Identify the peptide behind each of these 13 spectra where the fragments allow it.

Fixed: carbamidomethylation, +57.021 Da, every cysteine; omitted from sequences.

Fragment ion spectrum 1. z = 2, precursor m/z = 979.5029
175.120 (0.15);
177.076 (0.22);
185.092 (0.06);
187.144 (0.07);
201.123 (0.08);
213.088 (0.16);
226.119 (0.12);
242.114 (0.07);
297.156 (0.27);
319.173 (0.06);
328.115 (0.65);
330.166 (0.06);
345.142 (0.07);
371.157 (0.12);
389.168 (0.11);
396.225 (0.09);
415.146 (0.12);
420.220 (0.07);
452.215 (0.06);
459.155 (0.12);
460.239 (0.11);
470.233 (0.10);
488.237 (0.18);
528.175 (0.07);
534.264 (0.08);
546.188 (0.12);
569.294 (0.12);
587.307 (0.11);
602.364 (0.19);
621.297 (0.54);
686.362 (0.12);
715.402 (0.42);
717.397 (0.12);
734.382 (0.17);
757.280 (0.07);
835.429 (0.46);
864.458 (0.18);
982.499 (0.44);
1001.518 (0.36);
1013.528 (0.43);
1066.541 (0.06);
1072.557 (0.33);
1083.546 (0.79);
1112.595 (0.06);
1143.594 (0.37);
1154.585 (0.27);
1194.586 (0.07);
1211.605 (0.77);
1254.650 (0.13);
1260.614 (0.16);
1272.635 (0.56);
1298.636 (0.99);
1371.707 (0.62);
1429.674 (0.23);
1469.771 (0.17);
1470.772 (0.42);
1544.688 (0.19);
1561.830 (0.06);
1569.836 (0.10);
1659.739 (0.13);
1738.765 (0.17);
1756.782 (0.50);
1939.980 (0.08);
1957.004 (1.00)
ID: GTTEVVVEAAHFDAVSVAR
Est. probability: 0.99
Modifications: none
Molecular formula: C85H136N24O29
Theoretical neutral mass: 1956.9905 Da
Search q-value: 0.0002
From protein: Phenylalanine--tRNA ligase beta subunit (pheT, A0ABY3ZAC5)
Residues: 347-365
Residues whose order the peaks leave open: G1-E4, A14-A18
Peak labels: 175.120 y1+ | 242.114 b3-H2O+ | 330.166 internal TEV | 371.157 b4-H2O+ | 389.168 b4+ | 460.239 a5+ | 488.237 b5+ | 569.294 b6-H2O+ | 587.307 b6+ | 602.364 y6+ | 717.397 y7+ | 864.458 y8+ | 1001.518 y9+ | 1072.557 y10+ | 1143.594 y11+ | 1272.635 y12+ | 1371.707 y13+ | 1470.772 y14+ | 1569.836 y15+

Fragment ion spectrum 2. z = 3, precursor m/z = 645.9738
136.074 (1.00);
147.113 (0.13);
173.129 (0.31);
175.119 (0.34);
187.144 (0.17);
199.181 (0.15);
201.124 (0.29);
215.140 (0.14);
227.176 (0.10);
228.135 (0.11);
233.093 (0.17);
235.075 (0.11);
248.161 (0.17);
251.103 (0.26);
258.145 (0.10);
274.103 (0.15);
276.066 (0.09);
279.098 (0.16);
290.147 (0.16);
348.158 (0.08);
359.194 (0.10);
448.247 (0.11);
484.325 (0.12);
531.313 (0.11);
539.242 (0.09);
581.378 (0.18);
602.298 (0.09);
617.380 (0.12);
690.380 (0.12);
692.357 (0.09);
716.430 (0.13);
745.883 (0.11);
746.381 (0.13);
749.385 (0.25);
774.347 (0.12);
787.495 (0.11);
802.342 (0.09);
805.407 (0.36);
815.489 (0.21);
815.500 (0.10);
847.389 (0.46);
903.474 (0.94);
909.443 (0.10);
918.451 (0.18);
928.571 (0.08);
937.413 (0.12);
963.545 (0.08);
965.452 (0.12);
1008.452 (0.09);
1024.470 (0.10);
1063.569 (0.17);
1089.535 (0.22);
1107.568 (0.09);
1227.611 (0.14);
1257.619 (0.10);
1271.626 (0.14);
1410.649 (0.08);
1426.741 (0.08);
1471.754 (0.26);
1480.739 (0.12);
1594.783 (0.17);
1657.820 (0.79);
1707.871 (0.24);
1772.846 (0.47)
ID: YDGEGRPPVTDGPFAETK
Est. probability: 0.99
Modifications: none
Molecular formula: C85H126N22O30
Theoretical neutral mass: 1934.9010 Da
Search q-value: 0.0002
From protein: YCII-related domain protein (SRIMR7_36490, A0ABY3ZBH7)
Residues: 65-82
Residues whose order the peaks leave open: G3-E4, G5-V9, T10-D11, P13-E16
Peak labels: 136.074 Imm-Y | 147.113 y1+ | 248.161 y2+ | 251.103 a2+ | 274.103 internal TDG | 279.098 b2+ | 348.158 internal FAE | 359.194 y3-H2O+ | 692.357 y6+ | 749.385 y7+ | 847.389 y8-NH3+ | 965.452 y9+ | 1471.754 y14+ | 1657.820 y16+ | 1772.846 y17+

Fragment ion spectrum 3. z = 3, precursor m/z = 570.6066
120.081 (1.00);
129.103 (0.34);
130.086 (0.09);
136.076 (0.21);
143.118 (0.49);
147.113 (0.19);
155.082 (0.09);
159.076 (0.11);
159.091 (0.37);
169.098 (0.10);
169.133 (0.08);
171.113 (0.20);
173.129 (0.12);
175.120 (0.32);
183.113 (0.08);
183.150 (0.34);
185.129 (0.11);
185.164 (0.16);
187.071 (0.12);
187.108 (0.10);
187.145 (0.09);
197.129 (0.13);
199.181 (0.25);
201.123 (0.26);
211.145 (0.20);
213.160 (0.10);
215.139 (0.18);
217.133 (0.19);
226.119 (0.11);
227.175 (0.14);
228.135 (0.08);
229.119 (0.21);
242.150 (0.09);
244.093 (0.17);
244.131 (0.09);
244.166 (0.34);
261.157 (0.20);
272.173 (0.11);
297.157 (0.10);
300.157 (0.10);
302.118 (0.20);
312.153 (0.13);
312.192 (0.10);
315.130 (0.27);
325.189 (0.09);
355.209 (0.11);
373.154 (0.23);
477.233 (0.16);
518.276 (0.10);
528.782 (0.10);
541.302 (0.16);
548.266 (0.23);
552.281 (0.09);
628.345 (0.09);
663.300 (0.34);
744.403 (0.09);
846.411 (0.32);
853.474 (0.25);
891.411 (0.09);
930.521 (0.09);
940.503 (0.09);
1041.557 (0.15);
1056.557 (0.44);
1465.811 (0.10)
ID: LIDQAMFDLDATDNK
Est. probability: 0.99
Modifications: none
Molecular formula: C73H116N18O27S
Theoretical neutral mass: 1708.7978 Da
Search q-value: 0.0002
From protein: Enolase (eno2, A0ABY3Z4Z2)
Residues: 89-103
Residues whose order the peaks leave open: D3-A5, M6-F7, D8-L9, T12-D13
Peak labels: 120.081 Imm-F | 129.103 y1-H2O+ | 130.086 y1-NH3+ | 147.113 y1+ | 199.181 a2+ | 227.175 b2+ | 244.131 y2-NH3+ | 261.157 y2+ | 300.157 internal LDA | 315.130 internal DQA | 477.233 y4+ | 541.302 b5+ | 548.266 y5+ | 663.300 y6+ | 891.411 y8+

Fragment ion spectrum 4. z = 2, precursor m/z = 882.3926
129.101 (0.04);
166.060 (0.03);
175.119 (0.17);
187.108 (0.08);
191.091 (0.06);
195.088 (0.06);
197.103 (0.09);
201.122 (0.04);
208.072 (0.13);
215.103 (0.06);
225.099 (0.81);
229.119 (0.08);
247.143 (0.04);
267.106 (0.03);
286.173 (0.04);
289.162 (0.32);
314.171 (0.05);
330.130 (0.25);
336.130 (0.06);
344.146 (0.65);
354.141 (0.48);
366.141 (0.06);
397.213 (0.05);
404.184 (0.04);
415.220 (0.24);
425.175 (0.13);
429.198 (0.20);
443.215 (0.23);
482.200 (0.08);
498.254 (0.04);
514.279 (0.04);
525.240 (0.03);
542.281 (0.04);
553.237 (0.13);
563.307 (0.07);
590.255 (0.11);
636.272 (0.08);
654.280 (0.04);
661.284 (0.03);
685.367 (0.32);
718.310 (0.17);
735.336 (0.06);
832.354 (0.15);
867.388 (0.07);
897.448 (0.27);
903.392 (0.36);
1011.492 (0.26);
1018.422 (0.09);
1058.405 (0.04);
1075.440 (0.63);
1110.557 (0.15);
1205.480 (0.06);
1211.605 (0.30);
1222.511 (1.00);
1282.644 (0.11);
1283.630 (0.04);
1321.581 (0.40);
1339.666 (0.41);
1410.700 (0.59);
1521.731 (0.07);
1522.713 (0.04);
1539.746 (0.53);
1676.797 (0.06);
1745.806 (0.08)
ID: IDDVVFGDANGAGEDNR
Est. probability: 0.99
Modifications: none
Molecular formula: C72H110N22O30
Theoretical neutral mass: 1762.7758 Da
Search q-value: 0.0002
Residues whose order the peaks leave open: I1-D2, G13-E14
Peak labels: 175.119 y1+ | 187.108 internal DV-CO | 201.122 a2+ | 215.103 internal DV | 229.119 b2+ | 247.143 internal VF | 289.162 y2+ | 314.171 internal DVV | 330.130 internal DDV | 344.146 b3+ | 404.184 y3+ | 415.220 a4+ | 429.198 internal DDVV | 443.215 b4+ | 542.281 b5+ | 590.255 y5+ | 661.284 y6+ | 718.310 y7+ | 832.354 y8+ | 903.392 y9+ | 1018.422 y10+ | 1058.405 y11-NH3+ | 1075.440 y11+ | 1205.480 y12-NH3+ | 1222.511 y12+ | 1321.581 y13+

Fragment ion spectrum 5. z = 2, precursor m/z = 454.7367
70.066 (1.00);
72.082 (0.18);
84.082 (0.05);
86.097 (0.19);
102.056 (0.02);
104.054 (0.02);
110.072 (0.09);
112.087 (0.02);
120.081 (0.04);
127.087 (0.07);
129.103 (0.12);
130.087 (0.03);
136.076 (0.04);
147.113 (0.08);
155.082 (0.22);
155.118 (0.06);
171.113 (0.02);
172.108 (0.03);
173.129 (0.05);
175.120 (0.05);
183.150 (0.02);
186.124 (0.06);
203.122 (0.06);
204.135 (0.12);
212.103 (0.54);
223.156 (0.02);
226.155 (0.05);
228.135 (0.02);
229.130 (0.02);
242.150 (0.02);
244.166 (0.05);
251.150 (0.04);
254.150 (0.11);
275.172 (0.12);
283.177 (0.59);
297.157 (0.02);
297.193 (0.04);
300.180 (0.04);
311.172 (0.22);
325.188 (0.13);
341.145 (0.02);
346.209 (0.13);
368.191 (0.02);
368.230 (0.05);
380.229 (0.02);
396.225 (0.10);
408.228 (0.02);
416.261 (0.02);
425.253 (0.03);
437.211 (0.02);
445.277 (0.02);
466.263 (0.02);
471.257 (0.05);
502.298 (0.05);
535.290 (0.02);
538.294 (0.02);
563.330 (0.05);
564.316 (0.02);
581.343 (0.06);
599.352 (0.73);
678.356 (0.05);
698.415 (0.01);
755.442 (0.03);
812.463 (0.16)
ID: VMDFGIAR
Est. probability: 0.90
Modifications: none
Molecular formula: C40H65N11O11S
Theoretical neutral mass: 907.4586 Da
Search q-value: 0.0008
Residues whose order the peaks leave open: V1-M2, G5-A7
Peak labels: 72.082 Imm-V | 86.097 Imm-L/I | 104.054 Imm-M | 112.087 Imm-R-NH3 | 120.081 Imm-F | 175.120 y1+ | 203.122 a2+ | 229.130 y2-NH3+ | 416.261 y4+ | 563.330 y5+ | 678.356 y6+

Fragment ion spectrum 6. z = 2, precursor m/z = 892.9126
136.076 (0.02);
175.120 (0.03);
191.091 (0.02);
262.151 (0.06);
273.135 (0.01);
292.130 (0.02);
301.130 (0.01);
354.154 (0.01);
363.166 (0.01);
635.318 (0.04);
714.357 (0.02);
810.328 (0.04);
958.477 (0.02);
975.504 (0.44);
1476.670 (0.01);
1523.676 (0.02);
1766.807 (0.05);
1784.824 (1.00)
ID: YQATGSSDPSRPFESR
Est. probability: 0.90
Modifications: none
Molecular formula: C75H113N23O28
Theoretical neutral mass: 1783.8125 Da
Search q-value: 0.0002
From protein: VCBS repeat-containing protein (SRIMR7_05710, A0ABY3YUD6)
Residues: 210-225
Residues whose order the peaks leave open: Y1-Q2, T4-D8, P9-R11, P12-E14
Peak labels: 136.076 Imm-Y | 175.120 y1+ | 262.151 y2+ | 292.130 b2+ | 363.166 b3+ | 635.318 y5+ | 714.357 internal PSRPFE | 810.328 b8+ | 958.477 y8-NH3+ | 975.504 y8+ | 1476.670 y14-NH3+ | 1523.676 b14+ | 1784.824 prec+

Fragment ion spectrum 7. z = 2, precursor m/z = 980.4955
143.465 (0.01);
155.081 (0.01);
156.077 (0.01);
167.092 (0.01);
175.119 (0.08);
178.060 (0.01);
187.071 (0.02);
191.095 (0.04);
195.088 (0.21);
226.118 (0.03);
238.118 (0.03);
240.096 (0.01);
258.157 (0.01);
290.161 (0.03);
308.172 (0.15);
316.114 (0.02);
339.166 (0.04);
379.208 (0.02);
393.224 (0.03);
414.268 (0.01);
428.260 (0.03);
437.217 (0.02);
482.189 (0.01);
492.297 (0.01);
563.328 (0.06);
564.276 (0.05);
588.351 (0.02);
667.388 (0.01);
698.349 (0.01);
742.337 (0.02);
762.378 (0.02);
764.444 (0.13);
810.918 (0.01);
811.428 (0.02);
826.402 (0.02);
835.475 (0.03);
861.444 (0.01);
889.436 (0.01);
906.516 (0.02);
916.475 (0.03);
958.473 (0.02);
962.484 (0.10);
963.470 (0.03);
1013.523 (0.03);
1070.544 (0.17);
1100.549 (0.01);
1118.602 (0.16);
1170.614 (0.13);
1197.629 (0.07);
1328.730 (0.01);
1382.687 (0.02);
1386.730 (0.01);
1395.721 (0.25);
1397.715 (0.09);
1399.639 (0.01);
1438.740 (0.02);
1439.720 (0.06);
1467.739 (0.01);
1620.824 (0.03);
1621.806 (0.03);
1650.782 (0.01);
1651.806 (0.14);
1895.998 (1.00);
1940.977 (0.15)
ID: TAAEDSGPLPDAAPPAAPGVR
Est. probability: 0.90
Modifications: none
Molecular formula: C84H134N24O30
Theoretical neutral mass: 1958.9698 Da
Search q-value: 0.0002
From protein: MDMPI N domain containing protein (SRIMR7_15745, A0ABY3Z0H0)
Residues: 49-69
Residues whose order the peaks leave open: T1-G7, P8-L9, P10-D11, P15-A17, P18-V20
Peak labels: 155.081 b2-H2O+ | 175.119 y1+ | 226.118 b3-H2O+ | 428.260 y4+ | 667.388 y7+ | 764.444 y8+ | 835.475 y9+ | 906.516 y10+ | 1118.602 y12+ | 1328.730 y14+

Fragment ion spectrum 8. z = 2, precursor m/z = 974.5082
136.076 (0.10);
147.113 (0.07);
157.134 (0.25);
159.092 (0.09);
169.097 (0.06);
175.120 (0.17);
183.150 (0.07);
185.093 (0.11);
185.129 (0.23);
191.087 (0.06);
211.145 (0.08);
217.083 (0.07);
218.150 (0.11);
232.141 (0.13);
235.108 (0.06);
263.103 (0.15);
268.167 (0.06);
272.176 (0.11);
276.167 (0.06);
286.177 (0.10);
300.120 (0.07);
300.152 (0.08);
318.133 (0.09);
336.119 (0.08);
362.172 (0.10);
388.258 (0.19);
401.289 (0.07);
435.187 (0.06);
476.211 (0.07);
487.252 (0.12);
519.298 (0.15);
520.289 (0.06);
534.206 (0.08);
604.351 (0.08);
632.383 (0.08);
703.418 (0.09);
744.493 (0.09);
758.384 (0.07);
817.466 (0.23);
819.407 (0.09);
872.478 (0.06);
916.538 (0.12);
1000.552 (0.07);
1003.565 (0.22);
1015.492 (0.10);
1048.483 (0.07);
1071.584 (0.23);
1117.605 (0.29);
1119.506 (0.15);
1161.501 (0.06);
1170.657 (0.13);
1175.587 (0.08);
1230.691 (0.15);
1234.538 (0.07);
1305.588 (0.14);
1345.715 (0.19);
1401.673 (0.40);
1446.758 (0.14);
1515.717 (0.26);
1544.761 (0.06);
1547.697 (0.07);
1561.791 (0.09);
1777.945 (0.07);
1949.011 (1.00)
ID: AITTDTDLNSVNALMGLAK
Est. probability: 0.99
Modifications: none
Molecular formula: C82H142N22O30S
Theoretical neutral mass: 1946.9983 Da
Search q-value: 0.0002
From protein: Transcriptional regulator YwtF (ywtF1, A0ABY3YZ55)
Residues: 290-308
Residues whose order the peaks leave open: A1-I2, G16-L17
Peak labels: 147.113 y1+ | 157.134 a2+ | 185.129 b2+ | 218.150 y2+ | 268.167 b3-H2O+ | 286.177 b3+ | 300.120 internal TTD-H2O | 318.133 internal TTD | 388.258 y4+ | 519.298 y5+ | 632.383 y6+ | 703.418 y7+ | 817.466 y8+ | 916.538 y9+ | 1003.565 y10+ | 1117.605 y11+ | 1230.691 y12+ | 1345.715 y13+ | 1446.758 y14+ | 1544.761 y15-NH3+ | 1561.791 y15+

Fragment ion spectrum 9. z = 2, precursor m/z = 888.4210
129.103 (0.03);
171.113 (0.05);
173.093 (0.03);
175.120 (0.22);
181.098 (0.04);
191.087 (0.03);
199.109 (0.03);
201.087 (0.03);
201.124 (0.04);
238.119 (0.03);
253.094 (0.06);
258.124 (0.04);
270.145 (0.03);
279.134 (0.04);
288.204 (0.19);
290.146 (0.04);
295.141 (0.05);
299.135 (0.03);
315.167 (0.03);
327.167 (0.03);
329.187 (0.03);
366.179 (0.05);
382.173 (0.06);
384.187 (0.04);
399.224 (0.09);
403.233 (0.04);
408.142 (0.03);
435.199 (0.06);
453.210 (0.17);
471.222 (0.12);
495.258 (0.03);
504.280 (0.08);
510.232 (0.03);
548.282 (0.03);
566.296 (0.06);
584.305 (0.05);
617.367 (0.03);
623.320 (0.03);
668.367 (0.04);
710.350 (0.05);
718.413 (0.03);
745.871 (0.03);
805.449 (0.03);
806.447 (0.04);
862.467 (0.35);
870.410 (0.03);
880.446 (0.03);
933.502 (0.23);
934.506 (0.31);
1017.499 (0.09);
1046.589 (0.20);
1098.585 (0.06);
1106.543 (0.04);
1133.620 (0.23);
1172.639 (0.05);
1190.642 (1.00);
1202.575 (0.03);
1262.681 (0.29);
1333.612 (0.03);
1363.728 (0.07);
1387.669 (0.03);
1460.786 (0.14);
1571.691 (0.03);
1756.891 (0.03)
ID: AWLICDHPDHGWIR
Est. probability: 0.90
Modifications: only the fixed ones
Molecular formula: C81H114N24O20S
Theoretical neutral mass: 1774.8362 Da
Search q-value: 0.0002
From protein: 5-deoxy-glucuronate isomerase (iolB, A0ABY3Z5Y4)
Residues: 267-280
Residues whose order the peaks leave open: A1-W2, L3-D6, P8-D9, H10-W12
Peak labels: 175.120 y1+ | 258.124 b2+ | 288.204 y2+ | 668.367 y5+ | 880.446 y7+ | 1017.499 y8+

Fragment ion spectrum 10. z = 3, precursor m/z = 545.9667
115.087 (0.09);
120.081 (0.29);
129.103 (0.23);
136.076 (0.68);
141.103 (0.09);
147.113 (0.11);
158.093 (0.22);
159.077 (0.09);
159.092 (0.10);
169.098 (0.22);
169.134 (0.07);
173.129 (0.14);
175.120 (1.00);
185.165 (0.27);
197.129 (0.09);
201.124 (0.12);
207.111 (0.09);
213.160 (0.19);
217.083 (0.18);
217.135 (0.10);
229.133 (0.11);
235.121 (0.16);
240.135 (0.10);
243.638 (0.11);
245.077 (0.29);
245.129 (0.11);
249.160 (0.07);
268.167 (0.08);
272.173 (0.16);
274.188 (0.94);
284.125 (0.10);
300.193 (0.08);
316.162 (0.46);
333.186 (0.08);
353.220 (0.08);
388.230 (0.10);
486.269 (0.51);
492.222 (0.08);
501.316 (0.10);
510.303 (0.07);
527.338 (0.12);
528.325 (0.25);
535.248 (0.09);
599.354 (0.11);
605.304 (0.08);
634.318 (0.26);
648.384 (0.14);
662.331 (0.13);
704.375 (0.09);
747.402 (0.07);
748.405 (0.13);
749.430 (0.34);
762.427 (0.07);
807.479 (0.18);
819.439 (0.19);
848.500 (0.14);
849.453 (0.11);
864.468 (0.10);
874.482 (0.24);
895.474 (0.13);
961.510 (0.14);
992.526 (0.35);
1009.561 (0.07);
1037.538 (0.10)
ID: VLPHEGALGYLPDVR
Est. probability: 0.99
Modifications: none
Molecular formula: C75H118N20O21
Theoretical neutral mass: 1634.8780 Da
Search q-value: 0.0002
From protein: type I site-specific deoxyribonuclease (SRIMR7_20905, A0ABY3Z3S4)
Residues: 980-994
Residues whose order the peaks leave open: V1-L2, P3-A7, P12-D13
Peak labels: 136.076 Imm-Y | 158.093 y1-NH3+ | 175.120 y1+ | 185.165 a2+ | 213.160 b2+ | 235.121 internal PH | 243.638 y4++ | 274.188 y2+ | 486.269 y4+ | 492.222 internal PHEGA | 599.354 y5+ | 605.304 internal PHEGAL | 704.375 b7+ | 819.439 y7+ | 874.482 b9+ | 1037.538 b10+

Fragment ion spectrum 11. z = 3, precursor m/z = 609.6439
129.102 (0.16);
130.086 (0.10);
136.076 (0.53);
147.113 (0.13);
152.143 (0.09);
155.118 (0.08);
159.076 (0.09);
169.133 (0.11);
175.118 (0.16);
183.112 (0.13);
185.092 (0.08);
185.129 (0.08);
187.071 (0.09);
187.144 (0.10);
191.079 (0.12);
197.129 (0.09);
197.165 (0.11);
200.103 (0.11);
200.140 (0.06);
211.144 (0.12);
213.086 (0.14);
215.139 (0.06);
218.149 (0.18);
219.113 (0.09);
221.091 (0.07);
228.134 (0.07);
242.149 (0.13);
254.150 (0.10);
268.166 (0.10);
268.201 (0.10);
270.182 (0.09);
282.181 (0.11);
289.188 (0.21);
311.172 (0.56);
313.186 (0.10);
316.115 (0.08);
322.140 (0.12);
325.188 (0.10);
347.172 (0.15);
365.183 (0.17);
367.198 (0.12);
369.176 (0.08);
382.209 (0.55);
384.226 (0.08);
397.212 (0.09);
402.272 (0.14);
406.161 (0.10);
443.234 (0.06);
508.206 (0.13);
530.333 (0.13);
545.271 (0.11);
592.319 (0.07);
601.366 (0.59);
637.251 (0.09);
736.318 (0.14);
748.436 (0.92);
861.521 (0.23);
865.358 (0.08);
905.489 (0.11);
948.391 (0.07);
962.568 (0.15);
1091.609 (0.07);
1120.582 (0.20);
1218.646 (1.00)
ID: TGYADEVETLFAQLAAK
Est. probability: 0.99
Modifications: none
Molecular formula: C82H127N19O28
Theoretical neutral mass: 1825.9098 Da
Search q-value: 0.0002
From protein: Coproheme decarboxylase (cld, A0ABY3YWL2)
Residues: 45-61
Residues whose order the peaks leave open: T1-G2, A4-D5
Peak labels: 129.102 y1-H2O+ | 130.086 y1-NH3+ | 136.076 Imm-Y | 147.113 y1+ | 159.076 b2+ | 200.140 y2-H2O+ | 218.149 y2+ | 289.188 y3+ | 313.186 internal AQL | 316.115 internal ADE | 322.140 b3+ | 347.172 internal FAQ | 384.226 internal AQLA | 402.272 y4+ | 508.206 b5+ | 530.333 y5+ | 601.366 y6+ | 637.251 b6+ | 736.318 b7+ | 748.436 y7+ | 861.521 y8+ | 865.358 b8+ | 948.391 b9-H2O+ | 962.568 y9+ | 1091.609 y10+

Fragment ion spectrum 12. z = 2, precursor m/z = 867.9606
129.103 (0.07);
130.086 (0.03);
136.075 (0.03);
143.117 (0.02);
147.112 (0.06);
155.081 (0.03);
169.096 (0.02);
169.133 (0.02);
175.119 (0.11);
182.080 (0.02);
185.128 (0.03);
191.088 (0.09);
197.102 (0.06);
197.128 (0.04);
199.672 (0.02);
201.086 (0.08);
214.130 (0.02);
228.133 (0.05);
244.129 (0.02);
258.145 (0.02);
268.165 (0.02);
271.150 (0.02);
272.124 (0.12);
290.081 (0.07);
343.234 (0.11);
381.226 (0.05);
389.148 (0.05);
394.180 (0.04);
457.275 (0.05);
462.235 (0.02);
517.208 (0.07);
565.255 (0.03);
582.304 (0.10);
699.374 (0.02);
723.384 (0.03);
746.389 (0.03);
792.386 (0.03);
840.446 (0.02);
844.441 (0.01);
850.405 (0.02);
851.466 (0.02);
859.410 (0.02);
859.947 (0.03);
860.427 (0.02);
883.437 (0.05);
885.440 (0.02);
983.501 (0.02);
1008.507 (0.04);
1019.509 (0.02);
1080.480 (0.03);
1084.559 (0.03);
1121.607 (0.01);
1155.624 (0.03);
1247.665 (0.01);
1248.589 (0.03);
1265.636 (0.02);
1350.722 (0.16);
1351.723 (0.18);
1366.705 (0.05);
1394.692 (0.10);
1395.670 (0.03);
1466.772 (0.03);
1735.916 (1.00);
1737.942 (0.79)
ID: AEALPGITVHGTDAQVR
Est. probability: 0.90
Modifications: none
Molecular formula: C74H123N23O25
Theoretical neutral mass: 1733.9060 Da
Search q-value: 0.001
From protein: peptidyl-tRNA hydrolase (SRIMR7_08650, A0ABY3YW45)
Residues: 102-118
Residues whose order the peaks leave open: A1-E2, P5-V9, G11-V16
Peak labels: 175.119 y1+ | 201.086 b2+ | 244.129 a3+ | 272.124 b3+ | 723.384 y14-H2O++ | 746.389 y7+ | 883.437 y8+ | 1350.722 y13+ | 1351.723 y13+ isotope

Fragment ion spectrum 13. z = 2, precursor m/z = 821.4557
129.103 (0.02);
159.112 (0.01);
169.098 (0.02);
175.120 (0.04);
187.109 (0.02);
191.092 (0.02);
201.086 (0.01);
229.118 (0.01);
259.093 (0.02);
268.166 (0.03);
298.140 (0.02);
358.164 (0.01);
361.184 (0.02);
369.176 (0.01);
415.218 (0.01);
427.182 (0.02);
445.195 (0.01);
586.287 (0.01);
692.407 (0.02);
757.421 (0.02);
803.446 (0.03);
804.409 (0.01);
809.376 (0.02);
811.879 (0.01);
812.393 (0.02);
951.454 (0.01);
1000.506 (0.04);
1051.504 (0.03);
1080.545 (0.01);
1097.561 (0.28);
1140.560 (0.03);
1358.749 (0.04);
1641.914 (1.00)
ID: ALPRPEPGEAVLAGHK
Est. probability: 0.60
Peak labels: 129.103 y1-H2O+ | 1000.506 b10-H2O+ | 1358.749 b14+ | 1641.914 prec+

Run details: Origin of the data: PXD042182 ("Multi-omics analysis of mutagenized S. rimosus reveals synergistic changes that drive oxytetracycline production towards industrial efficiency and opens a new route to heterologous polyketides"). Sample organism: Streptomyces rimosus subsp. rimosus. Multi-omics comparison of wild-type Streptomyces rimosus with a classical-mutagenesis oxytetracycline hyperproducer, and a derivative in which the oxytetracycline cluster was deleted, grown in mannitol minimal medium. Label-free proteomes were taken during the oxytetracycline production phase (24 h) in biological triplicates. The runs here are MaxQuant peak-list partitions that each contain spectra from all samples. The protein sample was treated with trypsin for digestion. Spectrometer: Q Exactive HF. Where isotope peaks gave a fragment's charge, it was converted to its singly charged m/z.